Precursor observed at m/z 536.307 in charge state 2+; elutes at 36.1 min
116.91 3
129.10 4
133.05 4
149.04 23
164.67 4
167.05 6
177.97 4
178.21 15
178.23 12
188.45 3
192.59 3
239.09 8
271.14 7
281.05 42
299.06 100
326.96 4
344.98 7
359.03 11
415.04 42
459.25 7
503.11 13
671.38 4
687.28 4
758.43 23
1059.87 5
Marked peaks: 459.25: y3, 758.43: y6
Likeliest peptide: AK(+114.04)SIVFHR
Conf.: highly likely, 90%
Formula: C48H78N16O12; Theoretical neutral mass: 1070.5985 Da; Explained intensity: 8%; Bonds covered: 2 of 7; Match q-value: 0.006; Protein match: GTP-binding nuclear protein Ran (RAN, P62826); Location: 133-140; Residues the ladder does not order: A1-K2, S3-V5, F6-R8

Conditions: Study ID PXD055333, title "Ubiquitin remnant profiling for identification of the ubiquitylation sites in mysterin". The sample analysed here came from Homo sapiens. Sample details: strain: HEK293T; material: cells; genotype: mysterin ATPase mutant (K2426A/K2775A) overexpression; extract: K-ε-GG ubiquitin remnant peptide enrichment. Proteolysis was carried out with trypsin. Which instrument and fragmentation? Orbitrap Fusion Lumos and HCD.